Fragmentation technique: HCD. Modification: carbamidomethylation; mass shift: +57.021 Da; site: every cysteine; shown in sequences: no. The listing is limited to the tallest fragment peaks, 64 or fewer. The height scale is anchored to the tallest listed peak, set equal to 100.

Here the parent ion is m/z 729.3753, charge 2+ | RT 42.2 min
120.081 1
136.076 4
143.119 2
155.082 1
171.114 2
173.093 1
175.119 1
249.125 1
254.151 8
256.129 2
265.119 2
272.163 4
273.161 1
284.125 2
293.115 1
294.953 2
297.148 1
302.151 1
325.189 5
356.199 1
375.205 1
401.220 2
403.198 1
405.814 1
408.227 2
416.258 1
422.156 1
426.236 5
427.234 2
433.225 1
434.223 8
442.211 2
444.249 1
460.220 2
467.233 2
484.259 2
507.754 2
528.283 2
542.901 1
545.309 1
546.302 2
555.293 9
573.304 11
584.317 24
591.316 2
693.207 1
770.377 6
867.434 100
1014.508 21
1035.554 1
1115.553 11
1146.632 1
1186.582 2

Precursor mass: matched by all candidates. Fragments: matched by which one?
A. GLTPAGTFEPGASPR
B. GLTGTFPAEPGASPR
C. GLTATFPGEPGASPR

Result: C, GLTATFPGEPGASPR. The counts of b and y ions that match are 5 for A, 5 for B and 13 for C.

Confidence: very high, 99%
Ions assigned: y1 = 175.119 | y6 = 584.317 | y8 = 770.377 | y9 = 867.434 | y9++ = 434.223 | y10 = 1014.508 | y10++ = 507.754 | y11 = 1115.553 | b2 = 171.114 | b3 = 272.163 | b5 = 444.249 | b6 = 591.316 | b13 = 1186.582 | b3-H2O = 254.151 | b4-H2O = 325.189 | b5-H2O = 426.236 | b6-H2O = 573.304 | a2 = 143.119 | internal PG = 155.082 | internal TA = 173.093 | internal TF = 249.125 | internal ASP = 256.129 | internal PGE = 284.125 | internal FPG = 302.151 | internal TFPG = 403.198 | immonium F = 120.081